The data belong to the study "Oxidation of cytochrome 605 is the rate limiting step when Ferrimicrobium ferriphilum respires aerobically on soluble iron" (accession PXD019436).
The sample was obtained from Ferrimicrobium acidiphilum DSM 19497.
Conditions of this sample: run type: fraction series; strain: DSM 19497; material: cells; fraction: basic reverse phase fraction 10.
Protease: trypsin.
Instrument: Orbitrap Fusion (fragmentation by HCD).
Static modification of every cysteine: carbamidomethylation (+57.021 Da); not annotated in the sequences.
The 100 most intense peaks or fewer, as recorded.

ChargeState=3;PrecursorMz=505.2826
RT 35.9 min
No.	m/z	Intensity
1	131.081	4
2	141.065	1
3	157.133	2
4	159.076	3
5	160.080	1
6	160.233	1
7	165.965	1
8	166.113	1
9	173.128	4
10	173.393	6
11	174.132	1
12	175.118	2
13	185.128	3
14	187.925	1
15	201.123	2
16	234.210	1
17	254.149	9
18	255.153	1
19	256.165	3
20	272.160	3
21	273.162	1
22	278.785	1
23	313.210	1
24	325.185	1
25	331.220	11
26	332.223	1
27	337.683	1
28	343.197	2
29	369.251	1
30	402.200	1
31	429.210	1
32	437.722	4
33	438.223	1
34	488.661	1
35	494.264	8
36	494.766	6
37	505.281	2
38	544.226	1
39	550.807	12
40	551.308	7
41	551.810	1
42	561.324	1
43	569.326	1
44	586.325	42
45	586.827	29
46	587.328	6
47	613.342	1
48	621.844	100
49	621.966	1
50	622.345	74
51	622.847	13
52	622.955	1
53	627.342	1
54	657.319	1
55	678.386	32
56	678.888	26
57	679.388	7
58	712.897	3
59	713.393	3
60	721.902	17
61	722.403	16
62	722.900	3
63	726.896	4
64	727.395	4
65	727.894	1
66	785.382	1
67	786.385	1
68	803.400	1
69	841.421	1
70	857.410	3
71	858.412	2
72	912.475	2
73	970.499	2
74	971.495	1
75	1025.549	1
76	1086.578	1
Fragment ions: y1 +R (175.118); y2 +R (331.220); y2^2+ (166.113); y5^2+ +EVD (337.683); y6 +E (803.400); y6^2+ (402.200); y7^2+ +A (437.722); y8^2+ +L (494.264); y9^2+ +L (550.807); y10^2+ +A (586.325); y11^2+ +A (621.844); y12^2+ +I (678.386); y13^2+ +S (721.902); b2 +AS (159.076); b3 +I (272.160); b4 +A (343.197); y2-H2O (313.210); y6-H2O (785.382); y7-NH3 (857.410); y7-NH3^2+ (429.210); y8-NH3 (970.499); y13-H2O^2+ (712.897); b2-H2O (141.065); b3-H2O (254.149); b4-H2O (325.185); a2 (131.081); parent^3+ (505.281); int(IA-CO) (157.133); int(SI-CO) (173.128); int(IA) (185.128); int(SI) (201.123); int(IAA) (256.165); int(IAAL) (369.251); b2 iso1 (160.080); int(SI-CO) iso1 (174.132); b3-H2O iso1 (255.153); b3 iso1 (273.162); y2 iso1 (332.223); y7^2+ iso1 (438.223); y8^2+ iso1 (494.766); y9^2+ iso1 (551.308); y9^2+ iso2 (551.810); y10^2+ iso1 (586.827); y10^2+ iso2 (587.328); y11^2+ iso1 (622.345); y11^2+ iso2 (622.847); y12^2+ iso1 (678.888); y12^2+ iso2 (679.388); y13-H2O^2+ iso1 (713.393); y13^2+ iso1 (722.403); y13^2+ iso2 (722.900); y7-NH3 iso1 (858.412); y8-NH3 iso1 (971.495)
Sequence: ASIAALLAEEVDRR, probability 0.99
Mods: none
Formula: C64H112N20O22
Precursor mass error: -0.0 ppm
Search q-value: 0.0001
Protein: 3-dehydroquinate synthase (aroB, A0A0D8FR81)
Protein positions: 7-20
Protein's organism: Ferrimicrobium acidiphilum
Measured neutral mass: 1512.826 Da